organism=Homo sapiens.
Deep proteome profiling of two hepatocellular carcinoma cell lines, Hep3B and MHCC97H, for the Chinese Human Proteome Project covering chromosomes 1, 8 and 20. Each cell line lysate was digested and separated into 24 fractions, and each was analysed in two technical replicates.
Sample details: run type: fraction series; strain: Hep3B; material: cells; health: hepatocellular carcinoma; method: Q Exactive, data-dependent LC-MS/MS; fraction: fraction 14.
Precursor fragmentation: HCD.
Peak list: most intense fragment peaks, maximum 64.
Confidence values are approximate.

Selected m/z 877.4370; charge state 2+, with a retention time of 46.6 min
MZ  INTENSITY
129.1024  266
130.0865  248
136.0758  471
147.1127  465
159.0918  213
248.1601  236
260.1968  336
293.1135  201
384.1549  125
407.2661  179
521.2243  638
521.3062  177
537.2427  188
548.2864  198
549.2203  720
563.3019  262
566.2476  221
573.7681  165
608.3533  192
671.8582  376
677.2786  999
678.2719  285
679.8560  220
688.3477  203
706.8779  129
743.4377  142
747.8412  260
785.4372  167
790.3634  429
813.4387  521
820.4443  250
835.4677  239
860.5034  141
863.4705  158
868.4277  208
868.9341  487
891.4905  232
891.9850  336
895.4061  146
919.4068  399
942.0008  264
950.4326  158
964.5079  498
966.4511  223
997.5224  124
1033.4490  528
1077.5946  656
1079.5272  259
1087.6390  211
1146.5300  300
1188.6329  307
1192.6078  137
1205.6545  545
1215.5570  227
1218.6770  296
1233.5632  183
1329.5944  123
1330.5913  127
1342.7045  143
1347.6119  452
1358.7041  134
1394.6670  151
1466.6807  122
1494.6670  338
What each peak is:
- y1 +K, 147.1127
- y2 +I, 260.1968
- y3 +F, 407.2661
- y4 +N, 521.3062
- y7 +NLS, 835.4677
- y8 +E, 964.5079
- y9 +L, 1077.5946
- y10 +Q, 1205.6545
- y11 +H, 1342.7045
- y11(2+), 671.8582
- b4, 549.2203
- b5 +Q, 677.2786
- b6 +L, 790.3634
- b7 +E, 919.4068
- b8 +N, 1033.4490
- b9 +L, 1146.5300
- b9(2+), 573.7681
- b10 +S, 1233.5632
- b11 +N, 1347.6119
- b12 +F, 1494.6670
- b12(2+), 747.8412
- y1-H2O, 129.1024
- y1-NH3, 130.0865
- y10-NH3, 1188.6329
- b10-H2O, 1215.5570
- b11-H2O, 1329.5944
- b11-NH3, 1330.5913
- a4, 521.2243
- a12, 1466.6807
- precursor-H2O(2+), 868.4277
- int NWHQ, 566.2476
- W immonium, 159.0918
Proposed peptide: (-17.03)-QNWHQLENLSNFIK 0.99
Modifications: cyclisation to pyroglutamate on the N-terminus
Monoisotopic mass: 1752.8584 Da
From protein: Calponin-2 (CNN2, Q99439)
Protein positions: 80-93
Organism: Homo sapiens
Order not shown by the fragments: Q1-W3